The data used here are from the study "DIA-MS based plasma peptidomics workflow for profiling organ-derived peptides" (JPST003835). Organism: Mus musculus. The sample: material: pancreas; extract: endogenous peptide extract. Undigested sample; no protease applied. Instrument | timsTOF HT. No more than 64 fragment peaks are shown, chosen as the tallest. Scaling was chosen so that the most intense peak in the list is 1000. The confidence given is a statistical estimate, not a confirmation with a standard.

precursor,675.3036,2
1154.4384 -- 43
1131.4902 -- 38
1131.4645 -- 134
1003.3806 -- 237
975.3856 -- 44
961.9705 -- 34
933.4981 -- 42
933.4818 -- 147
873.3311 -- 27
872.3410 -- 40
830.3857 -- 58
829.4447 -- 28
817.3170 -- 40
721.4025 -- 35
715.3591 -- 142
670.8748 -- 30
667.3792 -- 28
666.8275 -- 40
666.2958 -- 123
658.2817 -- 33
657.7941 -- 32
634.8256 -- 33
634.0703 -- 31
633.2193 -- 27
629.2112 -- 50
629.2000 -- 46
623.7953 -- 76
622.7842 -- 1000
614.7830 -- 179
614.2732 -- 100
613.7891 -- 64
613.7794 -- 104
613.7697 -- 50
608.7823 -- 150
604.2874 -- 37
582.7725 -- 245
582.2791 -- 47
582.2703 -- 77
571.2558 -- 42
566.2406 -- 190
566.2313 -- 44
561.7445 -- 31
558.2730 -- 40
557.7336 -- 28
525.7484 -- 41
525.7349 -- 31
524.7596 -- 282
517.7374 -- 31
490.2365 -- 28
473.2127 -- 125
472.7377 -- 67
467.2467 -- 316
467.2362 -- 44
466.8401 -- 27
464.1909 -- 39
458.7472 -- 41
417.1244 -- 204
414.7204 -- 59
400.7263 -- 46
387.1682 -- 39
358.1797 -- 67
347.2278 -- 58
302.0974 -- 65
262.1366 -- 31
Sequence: GEDDPDRSMKLS [99%]
Molecular formula: C53H88N16O23S; Calculated monoisotopic mass: 1348.5929 Da; Error: -0.2 ppm; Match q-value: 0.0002; From protein: Chromogranin-A (Chga, P26339); Residues: 376-387; Protein's organism: Mus musculus; Observed mass: 1348.593 Da
Matched peaks:
1154.4384 -- 43 (?)
1131.4902 -- 38 (?)
1131.4645 -- 134 (b10)
1003.3806 -- 237 (b9)
975.3856 -- 44 (a9)
961.9705 -- 34 (?)
933.4981 -- 42 (?)
933.4818 -- 147 (y8)
873.3311 -- 27 (?)
872.3410 -- 40 (b8)
830.3857 -- 58 (?)
829.4447 -- 28 (?)
817.3170 -- 40 (?)
721.4025 -- 35 (y6)
715.3591 -- 142 (int(PDRSMK))
670.8748 -- 30 (?)
667.3792 -- 28 (?)
666.8275 -- 40 (?)
666.2958 -- 123 (precursor-H2O^2)
658.2817 -- 33 (?)
657.7941 -- 32 (?)
634.8256 -- 33 (?)
634.0703 -- 31 (?)
633.2193 -- 27 (?)
629.2112 -- 50 (?)
629.2000 -- 46 (b6)
623.7953 -- 76 (?)
622.7842 -- 1000 (b11^2)
614.7830 -- 179 (?)
614.2732 -- 100 (b11-NH3^2)
613.7891 -- 64 (?)
613.7794 -- 104 (b11-H2O^2)
613.7697 -- 50 (?)
608.7823 -- 150 (?)
604.2874 -- 37 (?)
582.7725 -- 245 (?)
582.2791 -- 47 (?)
582.2703 -- 77 (y10^2)
571.2558 -- 42 (?)
566.2406 -- 190 (b10^2)
566.2313 -- 44 (?)
561.7445 -- 31 (?)
558.2730 -- 40 (?)
557.7336 -- 28 (b10-NH3^2)
525.7484 -- 41 (?)
525.7349 -- 31 (?)
524.7596 -- 282 (y9^2)
517.7374 -- 31 (?)
490.2365 -- 28 (?)
473.2127 -- 125 (?)
472.7377 -- 67 (?)
467.2467 -- 316 (y8^2)
467.2362 -- 44 (?)
466.8401 -- 27 (?)
464.1909 -- 39 (?)
458.7472 -- 41 (?)
417.1244 -- 204 (b4)
414.7204 -- 59 (?)
400.7263 -- 46 (?)
387.1682 -- 39 (?)
358.1797 -- 67 (?)
347.2278 -- 58 (y3)
302.0974 -- 65 (b3)
262.1366 -- 31 (?)